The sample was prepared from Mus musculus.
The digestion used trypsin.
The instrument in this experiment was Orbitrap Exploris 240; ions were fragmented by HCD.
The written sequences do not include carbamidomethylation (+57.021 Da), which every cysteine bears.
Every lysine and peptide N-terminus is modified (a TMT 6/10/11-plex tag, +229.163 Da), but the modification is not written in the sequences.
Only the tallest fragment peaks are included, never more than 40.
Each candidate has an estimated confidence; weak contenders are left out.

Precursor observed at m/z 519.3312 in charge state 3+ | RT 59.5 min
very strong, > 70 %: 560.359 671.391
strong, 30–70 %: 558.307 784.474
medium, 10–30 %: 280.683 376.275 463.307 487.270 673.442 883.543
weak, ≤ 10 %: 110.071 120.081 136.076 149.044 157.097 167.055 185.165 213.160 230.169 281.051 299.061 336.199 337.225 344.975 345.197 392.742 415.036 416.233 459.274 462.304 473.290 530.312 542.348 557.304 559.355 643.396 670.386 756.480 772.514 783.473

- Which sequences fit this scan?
  DAAAILVLPSK
Est. probability: 0.99

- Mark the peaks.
  y1 +K (376.275) | y2 +S (463.307) | y3 +P (560.359) | y3^2 (280.683) | y4 +L (673.442) | y4^2 (337.225) | y5 +V (772.514) | b1 +D (345.197) | b2 +A (416.233) | b3 +A (487.270) | b4 +A (558.307) | b5 +I (671.391) | b6 +L (784.474) | b7 +V (883.543) | y3-H2O (542.348) | a3 (459.274) | a4 (530.312) | a5 (643.396) | a6 (756.480) | int. LV-CO (185.165) | int. LV (213.160) | intact tag (230.169)